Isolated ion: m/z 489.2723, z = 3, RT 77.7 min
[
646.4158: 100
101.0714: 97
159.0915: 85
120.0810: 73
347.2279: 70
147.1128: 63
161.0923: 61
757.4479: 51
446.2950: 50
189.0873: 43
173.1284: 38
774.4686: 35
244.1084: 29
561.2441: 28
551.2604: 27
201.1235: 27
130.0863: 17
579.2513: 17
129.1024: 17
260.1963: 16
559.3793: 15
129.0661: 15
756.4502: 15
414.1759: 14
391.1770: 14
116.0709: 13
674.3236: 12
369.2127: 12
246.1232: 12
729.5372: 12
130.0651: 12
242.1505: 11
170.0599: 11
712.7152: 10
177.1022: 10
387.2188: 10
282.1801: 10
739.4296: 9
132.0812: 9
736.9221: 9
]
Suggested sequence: TSWGFLQSLVSIK 0.99
Modified residues: none
Calculated monoisotopic mass: 1464.7977 Da
Precursor mass error: -1.8 ppm
Bonds covered: 9 of 12
Organism: Homo sapiens
Ions assigned: 646.4158: y6, 101.0714: imm Q, 159.0915: imm W, 120.0810: imm F, 347.2279: y3, 147.1128: y1, 161.0923: a2, 757.4479: y7-NH3, 446.2950: y4, 189.0873: b2, 173.1284: int SL-CO, 774.4686: y7, 244.1084: int WG, 561.2441: b5-H2O, 551.2604: a5, 201.1235: int SL, 130.0863: y1-NH3, 579.2513: b5, 129.1024: y1-H2O, 260.1963: y2, 559.3793: y5, 756.4502: y7-H2O, 414.1759: b4-H2O, 391.1770: int WGF, 674.3236: b6-H2O, 242.1505: int LQ

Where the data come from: Sample source (organism): Homo sapiens. Conditions of this sample: material: cells; method: Q Exactive LC-MS/MS. Fragmented using HCD.